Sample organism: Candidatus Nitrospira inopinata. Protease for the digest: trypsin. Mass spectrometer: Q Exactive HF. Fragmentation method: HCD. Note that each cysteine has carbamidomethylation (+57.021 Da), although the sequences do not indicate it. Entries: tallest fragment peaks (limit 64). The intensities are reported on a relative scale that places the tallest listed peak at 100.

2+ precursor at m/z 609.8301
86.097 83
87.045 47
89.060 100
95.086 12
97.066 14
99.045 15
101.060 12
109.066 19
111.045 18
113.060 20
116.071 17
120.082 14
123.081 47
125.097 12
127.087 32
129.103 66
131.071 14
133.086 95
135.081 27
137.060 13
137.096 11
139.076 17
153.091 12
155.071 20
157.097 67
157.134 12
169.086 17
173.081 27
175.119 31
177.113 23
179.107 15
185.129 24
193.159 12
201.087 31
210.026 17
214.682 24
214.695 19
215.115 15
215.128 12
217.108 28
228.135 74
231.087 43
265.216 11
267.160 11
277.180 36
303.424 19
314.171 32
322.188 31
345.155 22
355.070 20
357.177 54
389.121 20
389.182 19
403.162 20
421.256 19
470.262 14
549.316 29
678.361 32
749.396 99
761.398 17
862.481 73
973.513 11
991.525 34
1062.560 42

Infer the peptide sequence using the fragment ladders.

Since the precursor at m/z 609.8301 has charge 2+, its neutral mass is 1217.646 Da.

Starting from water plus a proton (19.018), the y series reads from the C-terminus:
y1 175.119: +156.101 = R
y2 322.188: +147.069 = F
y3 421.256: +99.068 = V
y4 549.316: +128.060 = Q
y5 678.361: +129.045 = E
y6 749.396: +71.035 = A
y7 862.481: +113.085 = L/I
y8 991.525: +129.044 = E
y9 1062.560: +71.035 = A
Whole peptide (MH+) minus the last y ion: 156.09 = tentatively R, or G + V, order unknown

For the b series, read from the N-terminus and start from a proton (1.007):
b? 157.097: +156.090 = tentatively R, or G + V, order unknown
b? 228.135: +71.038 = A
b? 357.177: +129.042 = E
b? 470.262: +113.085 = L/I

That gives <gap 156.090>AELAEQVFR; these steps do not settle the rest. Any L could be I.

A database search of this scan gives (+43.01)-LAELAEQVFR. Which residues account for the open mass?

156.090 Da is (+43.01)-L, whose residues add up to 156.090.
Total: 1217.640 Da calculated, 1217.646 Da from the precursor.

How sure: 0.90
Identified fragments: 86.097 is imm L/I | 120.082 is imm F | 129.103 is a1 | 157.097 is b1 | 157.134 is int LA-CO | 175.119 is y1 | 185.129 is int LA | 201.087 is int AE | 228.135 is b2 | 314.171 is int AEL | 322.188 is y2 | 357.177 is b3 | 421.256 is y3 | 470.262 is b4 | 549.316 is y4 | 678.361 is y5 | 749.396 is y6 | 862.481 is y7 | 973.513 is y8-H2O | 991.525 is y8 | 1062.560 is y9